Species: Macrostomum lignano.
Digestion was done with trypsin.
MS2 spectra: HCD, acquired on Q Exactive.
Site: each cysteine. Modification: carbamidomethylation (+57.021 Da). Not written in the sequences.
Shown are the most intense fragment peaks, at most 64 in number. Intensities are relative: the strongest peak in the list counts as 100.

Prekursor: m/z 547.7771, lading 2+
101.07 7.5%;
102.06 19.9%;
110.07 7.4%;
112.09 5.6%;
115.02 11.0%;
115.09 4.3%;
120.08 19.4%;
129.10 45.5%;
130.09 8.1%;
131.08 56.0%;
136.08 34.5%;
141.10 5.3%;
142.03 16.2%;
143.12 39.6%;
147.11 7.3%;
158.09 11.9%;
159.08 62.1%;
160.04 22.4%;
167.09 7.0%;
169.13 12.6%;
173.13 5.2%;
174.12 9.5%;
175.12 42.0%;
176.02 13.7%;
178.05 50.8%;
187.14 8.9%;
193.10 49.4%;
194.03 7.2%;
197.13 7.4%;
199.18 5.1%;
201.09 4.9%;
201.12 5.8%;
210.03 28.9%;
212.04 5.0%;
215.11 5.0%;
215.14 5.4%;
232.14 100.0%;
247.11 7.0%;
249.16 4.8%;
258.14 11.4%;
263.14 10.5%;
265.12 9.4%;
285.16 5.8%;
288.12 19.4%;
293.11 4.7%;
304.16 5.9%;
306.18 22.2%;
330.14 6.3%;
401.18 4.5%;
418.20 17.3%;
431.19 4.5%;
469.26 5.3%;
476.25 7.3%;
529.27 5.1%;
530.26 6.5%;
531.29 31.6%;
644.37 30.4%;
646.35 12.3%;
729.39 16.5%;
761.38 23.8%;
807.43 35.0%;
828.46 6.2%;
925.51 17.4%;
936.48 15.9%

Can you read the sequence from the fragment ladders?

Neutral mass 1093.540 Da (precursor m/z 547.7771, 2+).

y series, C-terminal residue first, counted from water plus a proton (19.018):
y1 175.12: +156.10 = R
y2 304.16: +129.04 = E
y3 418.20: +114.04 = N
y4 531.29: +113.09 = L/I
y5 644.37: +113.08 = L/I
y6 807.43: +163.06 = Y
y7 936.48: +129.05 = E
Interval from the last y ion to the full peptide (MH+): 158.07 = possibly A + S, or G + T (order not shown)

The b series goes from the N-terminus, and its starting value is a proton (1.007):
b2 159.08: +158.07 = possibly A + S, or G + T (order not shown)
b3 288.12: +129.04 = E

Together the steps give {158.07}EYLLNER, with each open stretch written as its mass. Each L may be isoleucine.

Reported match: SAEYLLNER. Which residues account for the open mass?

SA weighs 158.069, for the gap of 158.07.
Peptide mass: 1093.540 Da (calculated).

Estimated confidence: 99%
Matched peaks: {"y1": 175.12, "y2": 304.16, "y3": 418.20, "y4": 531.29, "y5": 644.37, "y6": 807.43, "y7": 936.48, "b2": 159.08, "b3": 288.12, "y1-NH3": 158.09, "y3-NH3": 401.18, "a2": 131.08, "imm(E)": 102.06, "imm(R-NH3)": 112.09, "imm(Y)": 136.08}